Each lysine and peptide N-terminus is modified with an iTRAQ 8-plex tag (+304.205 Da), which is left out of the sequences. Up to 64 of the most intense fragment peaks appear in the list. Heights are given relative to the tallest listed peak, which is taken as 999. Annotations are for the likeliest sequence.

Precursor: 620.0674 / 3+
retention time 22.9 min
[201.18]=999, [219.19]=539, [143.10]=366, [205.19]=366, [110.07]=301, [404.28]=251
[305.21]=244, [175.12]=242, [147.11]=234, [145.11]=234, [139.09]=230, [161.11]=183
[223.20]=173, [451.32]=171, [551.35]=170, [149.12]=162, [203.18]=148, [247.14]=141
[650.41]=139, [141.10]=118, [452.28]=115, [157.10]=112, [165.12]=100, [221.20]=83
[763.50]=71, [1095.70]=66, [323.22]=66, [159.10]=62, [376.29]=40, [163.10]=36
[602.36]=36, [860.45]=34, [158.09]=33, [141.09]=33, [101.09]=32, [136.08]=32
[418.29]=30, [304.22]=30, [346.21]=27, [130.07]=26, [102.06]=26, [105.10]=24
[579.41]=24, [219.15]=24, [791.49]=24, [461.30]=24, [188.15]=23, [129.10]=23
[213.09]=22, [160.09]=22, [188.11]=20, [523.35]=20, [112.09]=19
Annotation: 451.32 = y1, 1095.70 = y4, 404.28 = b1, 551.35 = b2, 650.41 = b3, 763.50 = b4, 376.29 = a1, 523.35 = a2, 305.21 = whole tag
Best hit: VFVLPDKK
Confidence in the match: fairly confident
Monoisotopic mass: 1857.1856 Da
Precursor error: -2.8 ppm
Measured neutral mass: 1857.180 Da
Order not fixed by the main ion series: P5-K7

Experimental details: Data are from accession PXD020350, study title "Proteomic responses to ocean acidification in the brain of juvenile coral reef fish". The analysed material came from Acanthochromis polyacanthus. The protein sample was treated with trypsin for digestion. Instrument: Q Exactive HF.